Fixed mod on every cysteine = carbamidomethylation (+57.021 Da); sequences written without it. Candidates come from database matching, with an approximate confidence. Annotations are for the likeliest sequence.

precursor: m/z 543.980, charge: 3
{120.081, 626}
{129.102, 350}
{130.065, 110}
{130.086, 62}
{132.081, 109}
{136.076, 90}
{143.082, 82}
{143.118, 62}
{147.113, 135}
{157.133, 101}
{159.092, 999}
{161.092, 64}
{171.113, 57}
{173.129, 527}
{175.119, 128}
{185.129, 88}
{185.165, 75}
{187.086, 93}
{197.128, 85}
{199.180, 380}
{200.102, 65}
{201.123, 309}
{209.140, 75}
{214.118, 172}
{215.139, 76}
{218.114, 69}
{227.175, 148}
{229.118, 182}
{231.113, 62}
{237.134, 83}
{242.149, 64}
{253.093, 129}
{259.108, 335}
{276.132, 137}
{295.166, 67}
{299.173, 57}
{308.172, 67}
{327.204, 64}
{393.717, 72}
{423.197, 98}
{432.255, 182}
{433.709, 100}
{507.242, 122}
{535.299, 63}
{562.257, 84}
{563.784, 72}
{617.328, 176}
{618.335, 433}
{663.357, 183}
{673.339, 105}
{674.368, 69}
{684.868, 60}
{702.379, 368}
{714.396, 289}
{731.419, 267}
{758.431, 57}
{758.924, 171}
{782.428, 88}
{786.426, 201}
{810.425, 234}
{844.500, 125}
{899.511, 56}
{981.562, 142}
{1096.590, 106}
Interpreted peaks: 175.12 is y1 +R; 432.26 is y4 +GSL; 618.34 is y5 +W; 731.42 is y6 +I; 844.50 is y7 +I; 981.56 is y8 +H; 1096.59 is y9 +D; 617.33 is y10^2 +H; 702.38 is y12^2 +GL; 758.92 is y13^2 +L; 227.18 is b2 +IL; 786.43 is b7; 393.72 is b7^2; 899.51 is b8 +I; 714.40 is y6-NH3; 199.18 is a2; 758.43 is a7; 143.12 is int. LG-CO; 171.11 is int. LG; 173.13 is int. SL-CO; 201.12 is int. SL; 253.09 is int. HD; 308.17 is int. GLH; 423.20 is int. GLHD; 159.09 is imm(W)
Proposed sequence: ILGLHDHIIWGSLR
Match confidence: 99%
PTMs: none
Elemental formula: C76H120N22O18
Calculated monoisotopic mass: 1628.9151 Da
Share of listed intensity explained: 54%
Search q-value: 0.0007
Stretches of unproven order: G3-L4, G11-L13

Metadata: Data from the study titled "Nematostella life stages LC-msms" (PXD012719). Organism(s): Nematostella vectensis. Cleaved with trypsin. Fragment spectra were generated by HCD and measured on Q Exactive.